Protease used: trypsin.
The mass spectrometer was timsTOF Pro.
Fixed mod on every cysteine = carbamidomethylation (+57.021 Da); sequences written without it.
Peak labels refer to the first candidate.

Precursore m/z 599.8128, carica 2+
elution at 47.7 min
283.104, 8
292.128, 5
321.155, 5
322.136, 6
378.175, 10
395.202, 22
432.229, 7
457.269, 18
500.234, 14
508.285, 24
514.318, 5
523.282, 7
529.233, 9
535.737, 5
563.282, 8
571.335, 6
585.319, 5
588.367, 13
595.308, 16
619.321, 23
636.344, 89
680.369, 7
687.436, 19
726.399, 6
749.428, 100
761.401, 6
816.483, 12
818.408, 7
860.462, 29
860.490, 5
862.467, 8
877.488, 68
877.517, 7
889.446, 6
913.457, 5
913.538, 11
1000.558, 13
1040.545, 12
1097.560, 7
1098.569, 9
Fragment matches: 395.202 (y3+ +GYR) | 508.285 (y4+ +L) | 636.344 (y5+ +Q) | 749.428 (y6+ +L) | 877.488 (y7+ +Q) | 1040.545 (y8+ +Y) | 1097.560 (y9+ +G) | 322.136 (b3+ +TGY) | 563.282 (b5+ +QL) | 321.155 (y2-NH3+) | 378.175 (y3-NH3+) | 619.321 (y5-NH3+) | 860.462 (y7-NH3+) | 292.128 (YQ internal) | 1098.569 (y9+ isotope)
Interpretation: TGYQLQLGYR
Match confidence: 99%
Mods: none
Molecular formula: C54H83N15O16
Theoretical neutral mass: 1197.6142 Da
Explained intensity: 65%
Cleavages seen: 7 of 9
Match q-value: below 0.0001
Source protein: Complement C3-H2 (Q9YIA8)